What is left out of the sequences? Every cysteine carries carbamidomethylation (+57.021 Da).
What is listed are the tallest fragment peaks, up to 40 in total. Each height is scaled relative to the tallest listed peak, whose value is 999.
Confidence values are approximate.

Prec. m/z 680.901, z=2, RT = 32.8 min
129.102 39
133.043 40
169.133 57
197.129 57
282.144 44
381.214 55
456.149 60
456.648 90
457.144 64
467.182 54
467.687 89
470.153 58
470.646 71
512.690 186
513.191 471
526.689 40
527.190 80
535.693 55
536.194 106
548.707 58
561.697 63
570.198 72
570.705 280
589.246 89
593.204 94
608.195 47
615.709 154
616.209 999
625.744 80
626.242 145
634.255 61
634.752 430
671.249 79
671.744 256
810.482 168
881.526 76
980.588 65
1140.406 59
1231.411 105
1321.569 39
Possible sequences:
* (+42.01)-AAPVVAPPGVVVSR	good, 90%
Chemical formula: C62H105N17O17
Share of listed intensity explained: 8%
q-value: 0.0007
Protein: Translation initiation factor eIF2B subunit epsilon (EIF2B5, Q13144)
Position in protein: 2-15
Taxon: Homo sapiens
Observed mass: 1359.787 Da
Matched peaks:
- b3, 282.144
- b4, 381.214
- y8, 810.482
- y9, 881.526
- y10, 980.588

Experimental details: The specimen is from Homo sapiens. GFP-Trap immunoprecipitation from U2OS lysates, SDS-PAGE, and excision of gel bands. Proteins were reduced with TCEP, alkylated with chloroacetamide and digested with chymotrypsin. Analysed by nanoLC on an Orbitrap Fusion Lumos; phosphosites scored with Mascot/ptmRS. Sample conditions: strain: U2OS; material: cells; genotype: TMEM55B wild type-GFP expression (adenovirus); extract: GFP pull-down, gel band, chymotrypsin digest. The measurements used Orbitrap Fusion Lumos as the mass spectrometer and HCD for fragmentation.